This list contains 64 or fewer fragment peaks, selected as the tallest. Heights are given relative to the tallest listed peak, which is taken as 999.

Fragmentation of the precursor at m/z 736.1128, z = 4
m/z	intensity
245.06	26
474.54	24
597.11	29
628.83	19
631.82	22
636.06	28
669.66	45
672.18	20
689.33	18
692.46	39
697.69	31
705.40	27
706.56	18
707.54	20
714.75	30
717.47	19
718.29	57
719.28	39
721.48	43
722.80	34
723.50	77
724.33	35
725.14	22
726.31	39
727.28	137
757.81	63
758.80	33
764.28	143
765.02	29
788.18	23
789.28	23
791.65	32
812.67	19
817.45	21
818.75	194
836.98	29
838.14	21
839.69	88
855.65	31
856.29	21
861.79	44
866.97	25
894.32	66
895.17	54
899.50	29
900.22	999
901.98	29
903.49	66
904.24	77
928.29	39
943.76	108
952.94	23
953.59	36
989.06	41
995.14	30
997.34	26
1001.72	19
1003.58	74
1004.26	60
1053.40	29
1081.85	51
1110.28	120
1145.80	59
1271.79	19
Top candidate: LMDEYAGGVTVQYMTNDKLLNMGLHK, 99%
Modified residues: none
Calculated monoisotopic mass: 2940.4184 Da
Precursor error: +1.3 ppm
Residues whose order the peaks leave open: D3-E4, G8-V9, Y13-K26
Labelled peaks:
245.06 → b2
764.28 → y21^3+
818.75 → y22^3+
839.69 → y14^2+
900.22 → y24^3+
903.49 → y15^2+
943.76 → y25^3+
952.94 → y16^2+
1003.58 → y17^2+
1081.85 → y19^2+
1110.28 → y20^2+
1145.80 → y21^2+

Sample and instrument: The study's record names Bathymodiolus thermophilus and Bathymodiolus azoricus. Recorded for this sample: material: gill tissue. Protein cleavage by trypsin. Expect fragment mass errors of up to 0.5 m/z.